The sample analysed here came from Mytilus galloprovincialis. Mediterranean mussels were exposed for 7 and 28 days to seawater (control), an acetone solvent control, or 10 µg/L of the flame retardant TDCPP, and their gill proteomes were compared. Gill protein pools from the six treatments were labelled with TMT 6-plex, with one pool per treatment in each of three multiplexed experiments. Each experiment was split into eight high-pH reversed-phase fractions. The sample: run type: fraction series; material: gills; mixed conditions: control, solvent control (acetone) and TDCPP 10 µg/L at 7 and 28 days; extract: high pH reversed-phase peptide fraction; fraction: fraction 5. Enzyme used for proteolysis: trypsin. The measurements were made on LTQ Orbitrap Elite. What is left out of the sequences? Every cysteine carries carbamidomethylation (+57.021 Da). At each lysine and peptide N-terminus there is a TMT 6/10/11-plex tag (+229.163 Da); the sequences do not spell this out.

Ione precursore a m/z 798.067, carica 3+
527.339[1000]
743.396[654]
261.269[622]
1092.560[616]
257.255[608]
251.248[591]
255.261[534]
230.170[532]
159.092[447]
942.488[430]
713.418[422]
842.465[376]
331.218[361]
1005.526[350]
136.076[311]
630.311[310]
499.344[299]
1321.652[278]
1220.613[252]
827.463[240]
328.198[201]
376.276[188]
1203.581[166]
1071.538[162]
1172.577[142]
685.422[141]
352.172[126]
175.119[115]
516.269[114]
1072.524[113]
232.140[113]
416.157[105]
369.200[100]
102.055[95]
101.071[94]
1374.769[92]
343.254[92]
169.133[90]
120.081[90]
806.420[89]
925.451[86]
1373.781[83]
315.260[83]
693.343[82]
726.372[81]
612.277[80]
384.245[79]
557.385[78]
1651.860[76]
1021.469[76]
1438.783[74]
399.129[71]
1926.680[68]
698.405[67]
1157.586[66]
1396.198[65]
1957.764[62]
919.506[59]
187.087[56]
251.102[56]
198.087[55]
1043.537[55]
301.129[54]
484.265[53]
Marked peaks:
y1 175.119
y2 232.140
y3 369.200
y4 516.269
y5 630.311
y6 743.396
y7 842.465
y8 1005.526
y9 1092.560
y10 1220.613
b1 331.218
b3 527.339
b4 713.418
b5 827.463
b6 942.488
b7 1071.538
b8 1172.577
y3-NH3 352.172
y6-NH3 726.372
y10-NH3 1203.581
b16-NH3++ 1072.524
a3 499.344
a4 685.422
a7 1043.537
int(SY) 251.102
int(WN) 301.129
int(WND) 416.157
int(PVWND) 612.277
imm Q 101.071
imm E 102.055
imm F 120.081
imm Y 136.076
imm W 159.092
whole tag 230.170
Peptide: TPVWNDETQSYVLNFHGR (confidence 0.99)
PTMs: only the fixed ones
Calculated monoisotopic mass: 2391.1810 Da
Share of listed intensity explained: 65%
Bonds covered: 16 of 17
Source protein: Tubby-like protein (MGAL_10B039785, A0A8B6G6E4)
Location: 467-484
Order taken from the database: P2-V3